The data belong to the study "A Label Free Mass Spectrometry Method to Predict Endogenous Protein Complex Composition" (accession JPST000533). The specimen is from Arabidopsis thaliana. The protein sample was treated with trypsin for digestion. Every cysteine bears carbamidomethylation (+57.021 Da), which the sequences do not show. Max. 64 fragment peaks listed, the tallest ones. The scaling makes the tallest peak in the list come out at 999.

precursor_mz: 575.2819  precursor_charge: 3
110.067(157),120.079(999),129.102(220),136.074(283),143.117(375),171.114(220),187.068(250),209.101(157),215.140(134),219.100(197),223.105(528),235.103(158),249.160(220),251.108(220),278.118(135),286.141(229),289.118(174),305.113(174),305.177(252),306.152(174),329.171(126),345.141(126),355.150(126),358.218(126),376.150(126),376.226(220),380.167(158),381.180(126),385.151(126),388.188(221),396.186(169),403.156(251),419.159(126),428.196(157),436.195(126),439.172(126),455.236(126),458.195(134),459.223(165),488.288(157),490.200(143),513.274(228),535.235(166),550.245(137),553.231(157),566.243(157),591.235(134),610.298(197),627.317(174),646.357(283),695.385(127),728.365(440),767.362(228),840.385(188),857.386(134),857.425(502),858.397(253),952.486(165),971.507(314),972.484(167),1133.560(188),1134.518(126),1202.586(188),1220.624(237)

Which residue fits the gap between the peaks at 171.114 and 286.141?
The spacing of 115.027 matches aspartate (D), whose residue mass is 115.027.

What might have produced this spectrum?
1) VADAFSYLETNHATGK, probability 0.99

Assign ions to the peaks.
immonium F 120.08 | y1-18 129.10 | immonium Y 136.07 | a2 143.12 | b2 171.11 | b3 286.14 | y3 305.18 | int. ETN 345.14 | y4 376.23 | y5 513.27 | y6-17 610.30 | y6 627.32 | y7 728.37 | y8-17 840.39 | y8 857.43 | y9-18 952.49 | y10 1133.56 | y11-18 1202.59

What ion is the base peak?
m/z 120.079 corresponds to immonium F, i.e. the immonium ion of phenylalanine.

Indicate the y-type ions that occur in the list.
y3, y4, y5, y6, y7, y8 and y10.

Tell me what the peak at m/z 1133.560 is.
That's y10 at m/z 1133.560, in other words the last 10 residues (YLETNHATGK), charge 1+.

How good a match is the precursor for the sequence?
The mass error is +1.5 ppm, as the calculated m/z is 575.2810.